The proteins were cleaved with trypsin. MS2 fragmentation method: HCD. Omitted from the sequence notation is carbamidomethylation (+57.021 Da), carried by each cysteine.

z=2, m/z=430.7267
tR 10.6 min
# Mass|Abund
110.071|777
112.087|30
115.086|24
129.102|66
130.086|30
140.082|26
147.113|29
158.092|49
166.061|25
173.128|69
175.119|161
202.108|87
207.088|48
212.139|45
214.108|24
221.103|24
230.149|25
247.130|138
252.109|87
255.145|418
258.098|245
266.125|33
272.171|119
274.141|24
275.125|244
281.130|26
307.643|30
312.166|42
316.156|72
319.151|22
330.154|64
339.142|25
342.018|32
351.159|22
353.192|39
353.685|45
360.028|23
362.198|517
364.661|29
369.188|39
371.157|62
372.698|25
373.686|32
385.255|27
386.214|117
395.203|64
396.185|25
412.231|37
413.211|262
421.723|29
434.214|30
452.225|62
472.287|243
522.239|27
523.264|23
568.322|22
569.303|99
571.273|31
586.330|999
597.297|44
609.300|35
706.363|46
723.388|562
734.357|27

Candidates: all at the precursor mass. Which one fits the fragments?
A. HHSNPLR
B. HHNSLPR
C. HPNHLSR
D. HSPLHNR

Option B, HHNSLPR. b and y ions matched in the spectrum: 6 for A, 8 for B, 3 for C and 3 for D.

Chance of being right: 0.99
Fragment assignments: 110.071 [Imm-H], 112.087 [Imm-R-NH3], 158.092 [y1-NH3], 175.119 [y1], 247.130 [a2], 252.109 [int HN], 255.145 [y2-NH3], 272.171 [y2], 275.125 [b2], 339.142 [int HNS], 353.192 [y6-H2O²⁺], 353.685 [y6-NH3²⁺], 362.198 [y6²⁺], 371.157 [b3-H2O], 385.255 [y3], 421.723 [prec-H2O²⁺], 452.225 [int HNSL], 472.287 [y4], 568.322 [y5-H2O], 569.303 [y5-NH3], 571.273 [b5-H2O], 586.330 [y5], 706.363 [y6-NH3], 723.388 [y6]